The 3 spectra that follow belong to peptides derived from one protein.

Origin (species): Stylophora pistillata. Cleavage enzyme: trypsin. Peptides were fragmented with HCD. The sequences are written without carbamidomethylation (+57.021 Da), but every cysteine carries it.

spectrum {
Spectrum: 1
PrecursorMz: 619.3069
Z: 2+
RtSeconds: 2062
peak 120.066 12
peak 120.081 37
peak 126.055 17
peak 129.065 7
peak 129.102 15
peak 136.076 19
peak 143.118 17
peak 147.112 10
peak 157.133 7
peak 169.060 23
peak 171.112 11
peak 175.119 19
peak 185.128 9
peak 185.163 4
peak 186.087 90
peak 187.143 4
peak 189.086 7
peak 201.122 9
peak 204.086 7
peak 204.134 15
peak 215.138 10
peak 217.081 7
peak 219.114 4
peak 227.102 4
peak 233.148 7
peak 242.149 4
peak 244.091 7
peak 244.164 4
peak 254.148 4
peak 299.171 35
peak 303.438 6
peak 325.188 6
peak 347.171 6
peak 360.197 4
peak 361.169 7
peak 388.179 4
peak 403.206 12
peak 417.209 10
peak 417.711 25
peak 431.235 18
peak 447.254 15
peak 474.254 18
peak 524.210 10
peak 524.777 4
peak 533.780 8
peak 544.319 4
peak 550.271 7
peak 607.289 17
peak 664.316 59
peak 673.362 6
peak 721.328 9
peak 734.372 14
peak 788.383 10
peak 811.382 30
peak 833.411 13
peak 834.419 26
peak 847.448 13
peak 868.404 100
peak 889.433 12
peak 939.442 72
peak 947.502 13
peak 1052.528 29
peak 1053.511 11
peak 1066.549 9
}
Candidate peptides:
  GQLAGFGGFGGGGR, probability 0.99
Labelled peaks:
175.119 y1
403.206 y5
550.271 y6
607.289 y7
664.316 y8
811.382 y9
868.404 y10
939.442 y11
1052.528 y12
186.087 b2
299.171 b3
169.060 b2-NH3
129.065 int AG
157.133 int LA-CO
185.128 int LA
242.149 int QL
120.081 immonium F

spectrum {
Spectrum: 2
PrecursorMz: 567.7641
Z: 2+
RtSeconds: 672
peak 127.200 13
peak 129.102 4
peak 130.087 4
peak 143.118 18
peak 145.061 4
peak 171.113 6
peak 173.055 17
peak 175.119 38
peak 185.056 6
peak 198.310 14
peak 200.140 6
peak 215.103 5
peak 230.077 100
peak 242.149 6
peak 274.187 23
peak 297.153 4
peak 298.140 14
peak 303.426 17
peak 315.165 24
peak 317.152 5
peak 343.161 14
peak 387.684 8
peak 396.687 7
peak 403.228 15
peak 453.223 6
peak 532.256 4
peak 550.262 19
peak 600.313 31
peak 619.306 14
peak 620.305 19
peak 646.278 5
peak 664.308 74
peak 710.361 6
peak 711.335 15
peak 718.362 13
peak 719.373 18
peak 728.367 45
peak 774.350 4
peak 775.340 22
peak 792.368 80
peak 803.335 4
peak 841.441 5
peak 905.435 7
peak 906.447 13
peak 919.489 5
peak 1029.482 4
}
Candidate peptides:
  DGGLQNM(+15.99)EVR, probability 0.99
Labelled peaks:
175.119 y1
274.187 y2
403.228 y3
550.262 y4
664.308 y5
792.368 y6
396.687 y6++
173.055 b2
230.077 b3
343.161 b4
532.256 y4-H2O
600.313 y5-CH4SO
728.367 y6-CH4SO
774.350 y6-H2O
775.340 y6-NH3
387.684 y6-H2O++
145.061 a2
315.165 a4
143.118 int GL-CO
171.113 int GL
242.149 int LQ

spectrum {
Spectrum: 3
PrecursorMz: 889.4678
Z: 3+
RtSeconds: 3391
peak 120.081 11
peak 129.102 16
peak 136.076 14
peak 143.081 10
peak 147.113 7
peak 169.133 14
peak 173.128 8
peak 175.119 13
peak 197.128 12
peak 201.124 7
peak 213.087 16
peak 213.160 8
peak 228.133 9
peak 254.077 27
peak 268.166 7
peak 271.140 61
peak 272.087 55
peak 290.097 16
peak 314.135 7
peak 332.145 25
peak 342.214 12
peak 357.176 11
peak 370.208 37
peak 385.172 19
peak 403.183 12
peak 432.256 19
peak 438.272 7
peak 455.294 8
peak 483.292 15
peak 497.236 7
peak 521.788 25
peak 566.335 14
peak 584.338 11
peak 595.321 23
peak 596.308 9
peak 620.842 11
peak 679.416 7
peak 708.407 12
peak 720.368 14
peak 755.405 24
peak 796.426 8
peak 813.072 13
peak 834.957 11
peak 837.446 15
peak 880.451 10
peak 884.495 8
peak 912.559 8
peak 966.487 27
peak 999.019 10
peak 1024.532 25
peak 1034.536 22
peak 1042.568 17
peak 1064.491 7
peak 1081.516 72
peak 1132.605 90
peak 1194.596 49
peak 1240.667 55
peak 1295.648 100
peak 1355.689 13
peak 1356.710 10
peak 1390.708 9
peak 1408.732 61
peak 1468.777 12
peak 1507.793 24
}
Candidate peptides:
  DSSIPVANDVTVIDPTPPKPSYPTR, probability 0.90
Labelled peaks:
175.119 y1
720.368 y6
1042.568 y9
521.788 y9++
1240.667 y11
620.842 y11++
1355.689 y12
1468.777 y13
834.957 y15++
884.495 y16++
999.019 y18++
1034.536 y19++
1132.605 y21++
290.097 b3
403.183 b4
272.087 b3-H2O
385.172 b4-H2O
1081.516 b11-H2O
268.166 int PVA
314.135 int DPT
497.236 int PVAND
596.308 int PVANDV
136.076 immonium Y

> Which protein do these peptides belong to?
Coatomer subunit delta (ARCN1, A0A2B4S022).

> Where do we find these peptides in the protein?
GQLAGFGGFGGGGR (181-194), DSSIPVANDVTVIDPTPPKPSYPTR (195-219), DGGLQNMEVR (289-298).

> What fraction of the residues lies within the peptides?
They cover 49 of 1287 residues (4%).